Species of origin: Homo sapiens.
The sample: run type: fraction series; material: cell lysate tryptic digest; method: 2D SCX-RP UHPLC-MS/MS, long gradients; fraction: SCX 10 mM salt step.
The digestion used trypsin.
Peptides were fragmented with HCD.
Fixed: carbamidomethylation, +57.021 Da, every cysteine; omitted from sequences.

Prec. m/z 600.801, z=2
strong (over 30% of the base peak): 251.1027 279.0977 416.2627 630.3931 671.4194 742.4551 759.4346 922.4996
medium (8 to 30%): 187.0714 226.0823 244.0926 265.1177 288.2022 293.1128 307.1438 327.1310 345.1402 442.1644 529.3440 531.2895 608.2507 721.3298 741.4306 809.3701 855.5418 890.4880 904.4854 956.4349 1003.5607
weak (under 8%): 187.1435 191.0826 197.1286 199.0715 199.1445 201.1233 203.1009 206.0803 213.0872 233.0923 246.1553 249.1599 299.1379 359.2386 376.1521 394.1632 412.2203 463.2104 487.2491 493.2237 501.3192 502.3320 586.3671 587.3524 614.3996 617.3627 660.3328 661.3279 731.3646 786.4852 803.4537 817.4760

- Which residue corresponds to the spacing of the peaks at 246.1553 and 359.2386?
  Observed 113.0833, residue mass 113.0841, matched to leucine or isoleucine (L/I).

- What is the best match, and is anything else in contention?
  DYYQ[Deamidated]TLGLAR
P(correct): 99%

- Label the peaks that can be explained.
  246.16 is y2, 359.24 is y3, 416.26 is y4, 529.34 is y5, 630.39 is y6, 759.43 is y7, 922.50 is y8, 279.10 is b2, 442.16 is b3, 741.43 is y7-H2O, 904.49 is y8-H2O, 251.10 is a2, 265.12 is int. YQ[Deamidated]-CO, 293.11 is int. YQ[Deamidated], 299.14 is int. YY-CO, 327.13 is int. YY, 376.15 is int. YQ[Deamidated]T-H2O, 394.16 is int. YQ[Deamidated]T

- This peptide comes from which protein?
  DnaJ homolog subfamily B member 1 (DNAJB1, P25685), residues 4 to 13.

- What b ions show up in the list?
  b2 and b3.

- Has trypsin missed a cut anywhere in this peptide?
  Missed sites: 0.